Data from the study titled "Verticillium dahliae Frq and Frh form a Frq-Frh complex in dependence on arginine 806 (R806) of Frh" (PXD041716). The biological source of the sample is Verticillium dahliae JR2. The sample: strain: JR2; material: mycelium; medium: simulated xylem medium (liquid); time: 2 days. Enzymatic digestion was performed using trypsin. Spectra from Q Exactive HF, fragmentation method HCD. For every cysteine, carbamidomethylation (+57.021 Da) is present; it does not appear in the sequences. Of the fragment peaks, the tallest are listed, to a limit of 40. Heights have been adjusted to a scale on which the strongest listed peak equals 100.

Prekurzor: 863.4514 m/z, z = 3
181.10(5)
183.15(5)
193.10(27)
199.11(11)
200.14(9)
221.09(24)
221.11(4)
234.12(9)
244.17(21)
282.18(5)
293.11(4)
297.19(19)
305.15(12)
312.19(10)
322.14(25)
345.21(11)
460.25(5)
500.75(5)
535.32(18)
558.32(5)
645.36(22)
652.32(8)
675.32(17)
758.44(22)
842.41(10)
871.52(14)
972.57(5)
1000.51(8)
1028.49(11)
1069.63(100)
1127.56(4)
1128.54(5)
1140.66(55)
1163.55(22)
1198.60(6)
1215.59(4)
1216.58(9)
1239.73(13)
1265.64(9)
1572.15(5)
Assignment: GYTPAKYPNGNWVAPTIISNVTPK (very strong)
Modified residues: none
Elemental formula: C120H182N30O34
Calculated monoisotopic mass: 2587.3435 Da
Precursor error: -4.3 ppm
Backbone bonds with an ion: 13 of 23
Precursor neutral mass: 2587.332 Da
Identified fragments:
181.10 → internal-TP-H2O
193.10 → a2+
199.11 → internal-TP
200.14 → internal-AK
221.09 → b2+
244.17 → y2+
297.19 → internal-PAK
312.19 → internal-PTI
322.14 → b3+
345.21 → y3+
460.25 → internal-PAKY
535.32 → y10++
558.32 → y5+
645.36 → y6+
675.32 → b12++
758.44 → y7+
871.52 → y8+
972.57 → y9+
1069.63 → y10+
1140.66 → y11+
1163.55 → b11+
1239.73 → y12+